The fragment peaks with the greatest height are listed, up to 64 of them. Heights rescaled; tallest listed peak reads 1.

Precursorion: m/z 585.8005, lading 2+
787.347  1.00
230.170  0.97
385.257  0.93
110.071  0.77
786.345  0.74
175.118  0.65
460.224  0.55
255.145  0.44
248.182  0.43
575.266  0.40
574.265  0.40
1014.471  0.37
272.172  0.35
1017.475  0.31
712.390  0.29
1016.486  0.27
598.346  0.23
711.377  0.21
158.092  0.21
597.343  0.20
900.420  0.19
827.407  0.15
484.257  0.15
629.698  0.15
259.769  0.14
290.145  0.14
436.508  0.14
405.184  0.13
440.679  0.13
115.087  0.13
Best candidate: [TMT6plex]-DDNPN[Deamidated]LPR
P(correct): 0.99
Modifications: a TMT 6/10/11-plex tag on the N-terminus and deamidation on N5 | Molecular formula: C46[13C]4H80N13[15N]O18 | Calculated monoisotopic mass: 1169.5880 Da | Bond coverage: 5 of 7 | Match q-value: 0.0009 | Taxon: Homo sapiens | Measured neutral mass: 1169.586 Da | Order not shown by the fragments: D1-D2, P4-N5
What each peak is:
  175.12 y1
  272.17 y2
  385.26 y3
  711.38 y6
  460.22 b2
  574.27 b3
  786.35 b5
  158.09 y1-NH3
  255.15 y2-NH3
  230.17 cleaved tag

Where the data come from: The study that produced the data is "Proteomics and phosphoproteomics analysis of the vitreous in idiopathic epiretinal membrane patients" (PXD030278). Material from Homo sapiens was analysed. Experimental condition: material: vitreous humor. Digest: trypsin. MS/MS on Orbitrap Exploris 480, fragmentation by HCD.